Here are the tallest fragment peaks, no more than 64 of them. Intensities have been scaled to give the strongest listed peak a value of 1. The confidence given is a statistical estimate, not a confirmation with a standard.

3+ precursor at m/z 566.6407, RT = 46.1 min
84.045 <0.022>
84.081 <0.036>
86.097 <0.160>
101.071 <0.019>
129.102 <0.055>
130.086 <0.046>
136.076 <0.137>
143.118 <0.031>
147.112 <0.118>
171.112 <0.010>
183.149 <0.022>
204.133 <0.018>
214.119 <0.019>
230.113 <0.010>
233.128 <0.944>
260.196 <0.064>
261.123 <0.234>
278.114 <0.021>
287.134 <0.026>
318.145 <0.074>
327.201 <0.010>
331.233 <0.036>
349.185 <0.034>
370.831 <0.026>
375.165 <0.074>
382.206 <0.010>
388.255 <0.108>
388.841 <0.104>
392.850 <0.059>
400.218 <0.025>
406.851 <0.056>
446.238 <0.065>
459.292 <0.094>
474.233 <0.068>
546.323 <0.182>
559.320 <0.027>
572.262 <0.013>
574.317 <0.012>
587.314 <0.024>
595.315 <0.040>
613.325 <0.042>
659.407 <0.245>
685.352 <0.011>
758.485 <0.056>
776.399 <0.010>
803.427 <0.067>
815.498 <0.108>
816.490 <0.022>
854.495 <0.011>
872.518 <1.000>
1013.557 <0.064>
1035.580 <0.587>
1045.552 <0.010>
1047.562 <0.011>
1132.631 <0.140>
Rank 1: VASGEQLPLTQE[Carbamidomethyl]QIK (confidence 40%) or another sequence or form (confidence 60%)
Precursor neutral mass: 1696.900 Da
Assignments:
84.045: immonium E-H2O
84.081: immonium K-NH3
86.097: immonium L/I
101.071: immonium Q
129.102: y1-H2O
130.086: y1-NH3
143.118: a2
147.112: y1
171.112: b2
260.196: y2
388.255: y3
572.262: b6
574.317: y4
685.352: b7
803.427: y6
1013.557: y8

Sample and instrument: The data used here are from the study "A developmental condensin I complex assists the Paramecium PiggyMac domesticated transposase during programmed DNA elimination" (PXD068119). The sample comes from Paramecium tetraurelia. The proteins underwent trypsin digestion. Instrument for these spectra: timsTOF Pro 2.